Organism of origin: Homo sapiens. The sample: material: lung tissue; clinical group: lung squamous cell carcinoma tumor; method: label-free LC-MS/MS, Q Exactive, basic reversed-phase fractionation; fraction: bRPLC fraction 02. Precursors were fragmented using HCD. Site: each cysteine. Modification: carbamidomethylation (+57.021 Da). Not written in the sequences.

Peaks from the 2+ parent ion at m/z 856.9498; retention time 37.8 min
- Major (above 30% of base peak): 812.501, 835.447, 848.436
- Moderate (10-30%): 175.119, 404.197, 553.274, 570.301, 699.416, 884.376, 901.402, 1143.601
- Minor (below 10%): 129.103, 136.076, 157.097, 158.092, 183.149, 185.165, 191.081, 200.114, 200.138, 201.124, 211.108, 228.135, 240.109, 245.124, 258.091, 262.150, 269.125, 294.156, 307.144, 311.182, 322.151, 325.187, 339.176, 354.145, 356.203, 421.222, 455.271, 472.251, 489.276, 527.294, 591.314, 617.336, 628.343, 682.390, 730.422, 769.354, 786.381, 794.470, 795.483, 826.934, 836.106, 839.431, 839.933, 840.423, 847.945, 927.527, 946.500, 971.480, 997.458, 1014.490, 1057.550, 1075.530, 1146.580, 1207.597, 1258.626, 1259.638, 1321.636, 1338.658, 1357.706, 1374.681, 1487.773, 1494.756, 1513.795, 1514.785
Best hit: [+43.0058]-RGVVDSEDIPLNLSR
Match probability: 50%
Other possibilities: [+43.0058]-RGVVDSEDLPLNISR (prob. 50%)
Assigned peaks, taking the likeliest candidate:
- 129.10: GV-CO internal
- 157.10: GV internal
- 158.09: y1-NH3+
- 175.12: y1+
- 200.11: b1+
- 200.14: LN-CO internal
- 201.12: LS internal
- 228.14: LN internal
- 240.11: b2-NH3+
- 245.12: y2-NH3+
- 262.15: y2+
- 325.19: PLN internal
- 339.18: b3-NH3+
- 356.20: b3+
- 455.27: b4+
- 472.25: y4-NH3+
- 489.28: y4+
- 553.27: b5-NH3+
- 570.30: b5+
- 682.39: y6-NH3+
- 699.42: y6+
- 769.35: b7-NH3+
- 786.38: b7+
- 795.48: y7-NH3+
- 812.50: y7+
- 847.95: precursor-H2O++
- 848.44: precursor-NH3++
- 884.38: b8-NH3+
- 901.40: b8+
- 927.53: y8+
- 997.46: b9-NH3+
- 1014.49: b9+
- 1143.60: y10+
- 1207.60: b11-NH3+
- 1258.63: y11+
- 1259.64: y11+ isotope
- 1321.64: b12-NH3+
- 1338.66: b12+
- 1357.71: y12+
- 1513.80: y14+